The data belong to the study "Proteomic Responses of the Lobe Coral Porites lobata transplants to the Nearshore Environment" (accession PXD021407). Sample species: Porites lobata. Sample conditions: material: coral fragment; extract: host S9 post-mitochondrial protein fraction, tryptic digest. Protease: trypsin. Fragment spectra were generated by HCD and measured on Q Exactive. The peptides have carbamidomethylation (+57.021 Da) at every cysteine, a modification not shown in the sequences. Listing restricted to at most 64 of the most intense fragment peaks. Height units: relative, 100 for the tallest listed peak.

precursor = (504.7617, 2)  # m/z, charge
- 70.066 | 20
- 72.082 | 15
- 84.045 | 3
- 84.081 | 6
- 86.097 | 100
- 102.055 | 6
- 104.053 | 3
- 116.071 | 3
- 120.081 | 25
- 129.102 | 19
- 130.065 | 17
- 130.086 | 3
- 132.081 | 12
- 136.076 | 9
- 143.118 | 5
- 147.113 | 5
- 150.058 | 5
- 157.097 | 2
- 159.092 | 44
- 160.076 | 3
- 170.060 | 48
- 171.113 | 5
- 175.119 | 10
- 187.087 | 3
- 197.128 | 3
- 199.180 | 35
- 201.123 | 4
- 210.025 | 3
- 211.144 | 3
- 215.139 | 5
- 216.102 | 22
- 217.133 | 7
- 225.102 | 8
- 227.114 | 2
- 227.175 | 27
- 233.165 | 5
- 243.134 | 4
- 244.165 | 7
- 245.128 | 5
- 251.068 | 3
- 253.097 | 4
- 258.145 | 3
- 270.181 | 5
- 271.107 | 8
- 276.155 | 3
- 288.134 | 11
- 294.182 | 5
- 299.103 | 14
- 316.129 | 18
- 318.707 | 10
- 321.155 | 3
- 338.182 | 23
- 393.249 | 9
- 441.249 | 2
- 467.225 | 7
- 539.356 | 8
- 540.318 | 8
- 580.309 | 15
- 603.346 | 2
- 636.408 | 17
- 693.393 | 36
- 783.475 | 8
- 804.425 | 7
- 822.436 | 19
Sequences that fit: {"WELLEYR": 0.99}
PTMs: none | Elemental formula: C48H69N11O13 | Matched intensity: 41% | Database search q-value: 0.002 | Protein: Tyrosine--tRNA ligase (PLOB_00045230, A0ABN8PRN0) | Stretches of unproven order: none
Fragment assignments: [(86.097, "immonium L/I"), (159.092, "immonium W"), (693.393, "y5+"), (338.182, "y2+"), (822.436, "y6+"), (316.129, "b2+"), (580.309, "y4+"), (288.134, "a2+"), (175.119, "y1+"), (136.076, "immonium Y"), (467.225, "y3+"), (804.425, "y6-H2O+"), (102.055, "immonium E"), (84.045, "immonium E-H2O"), (321.155, "y2-NH3+")]